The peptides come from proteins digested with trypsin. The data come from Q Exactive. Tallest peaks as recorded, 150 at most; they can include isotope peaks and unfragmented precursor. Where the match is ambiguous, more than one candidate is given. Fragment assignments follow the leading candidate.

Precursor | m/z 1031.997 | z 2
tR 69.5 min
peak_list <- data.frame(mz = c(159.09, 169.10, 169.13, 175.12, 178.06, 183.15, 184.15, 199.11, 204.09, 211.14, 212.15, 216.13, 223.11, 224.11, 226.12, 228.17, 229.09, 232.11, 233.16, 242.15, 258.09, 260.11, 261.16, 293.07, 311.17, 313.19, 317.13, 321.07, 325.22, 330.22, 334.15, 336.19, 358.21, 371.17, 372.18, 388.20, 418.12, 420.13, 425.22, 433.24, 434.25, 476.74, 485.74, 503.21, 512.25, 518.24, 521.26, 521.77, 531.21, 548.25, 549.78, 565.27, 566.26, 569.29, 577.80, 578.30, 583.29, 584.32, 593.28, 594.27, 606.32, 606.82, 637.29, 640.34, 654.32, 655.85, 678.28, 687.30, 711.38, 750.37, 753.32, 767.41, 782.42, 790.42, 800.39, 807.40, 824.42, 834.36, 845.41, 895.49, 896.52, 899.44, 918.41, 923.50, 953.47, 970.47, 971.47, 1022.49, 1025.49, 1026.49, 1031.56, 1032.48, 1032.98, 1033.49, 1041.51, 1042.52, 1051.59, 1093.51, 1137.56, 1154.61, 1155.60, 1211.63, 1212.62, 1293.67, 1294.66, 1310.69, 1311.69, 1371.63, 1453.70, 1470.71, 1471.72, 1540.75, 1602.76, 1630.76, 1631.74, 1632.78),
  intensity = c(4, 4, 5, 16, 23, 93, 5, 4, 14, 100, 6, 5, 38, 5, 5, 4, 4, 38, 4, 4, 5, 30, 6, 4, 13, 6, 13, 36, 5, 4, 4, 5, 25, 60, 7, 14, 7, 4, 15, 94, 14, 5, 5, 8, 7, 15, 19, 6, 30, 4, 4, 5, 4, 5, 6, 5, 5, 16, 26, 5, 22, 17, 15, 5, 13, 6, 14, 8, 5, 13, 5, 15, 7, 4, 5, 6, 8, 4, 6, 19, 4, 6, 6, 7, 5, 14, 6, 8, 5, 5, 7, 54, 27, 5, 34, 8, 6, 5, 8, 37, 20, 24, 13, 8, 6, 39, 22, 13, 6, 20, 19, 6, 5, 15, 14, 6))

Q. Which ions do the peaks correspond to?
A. 183.15 [PL-CO internal], 184.15 [PL-CO internal M+1], 211.14 [PL internal], 212.15 [PL internal M+1], 223.11 [y2], 224.11 [y2 M+1], 228.17 [VK internal], 229.09 [NN internal], 232.11 [a2], 233.16 [LF-CO internal], 242.15 [ALG internal], 258.09 [C[+57.0215]P internal], 260.11 [b2], 261.16 [LF internal], 293.07 [C[+57.0215]C[+57.0215]-CO internal], 311.17 [PVN internal], 313.19 [AALG internal], 317.13 [GVC[+57.0215] internal], 321.07 [C[+57.0215]C[+57.0215] internal], 325.22 [VKP internal], 336.19 [y3], 358.21 [PLF internal], 371.17 [b3-NH3], 372.18 [b3-NH3 M+1], 388.20 [b3], 418.12 [C[+57.0215]C[+57.0215]P internal], 425.22 [PVNN internal], 433.24 [y4], 434.25 [y4 M+1], 476.74 [b9-H2O(2+)], 485.74 [b9(2+)], 512.25 [b10-H2O(2+)], 518.24 [C[+57.0215]PLF internal], 521.26 [b10(2+)], 521.77 [b10(2+) M+1], 531.21 [C[+57.0215]C[+57.0215]PL internal], 569.29 [b11-NH3(2+)], 577.80 [b11(2+)], 578.30 [b11(2+) M+1], 583.29 [PVNNSA internal], 584.32 [b5], 593.28 [y5], 594.27 [y5 M+1], 606.32 [b12(2+)], 606.82 [b12(2+) M+1], 655.85 [b13(2+)], 753.32 [y6], 899.44 [b8], 970.47 [b9], 971.47 [b9 M+1], 1022.49 [y9], 1041.51 [b10], 1093.51 [y10], 1137.56 [b11-NH3], 1154.61 [b11], 1211.63 [b12], 1293.67 [b13-NH3], 1310.69 [b13], 1311.69 [b13 M+1], 1453.70 [b14-NH3], 1470.71 [b14], 1471.72 [b14 M+1], 1602.76 [a15], 1630.76 [b15]

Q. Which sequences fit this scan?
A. C[+57.0215]VKPVNNSAALGVC[+57.0215]C[+57.0215]PLFG
Confidence in the match: confident, 99%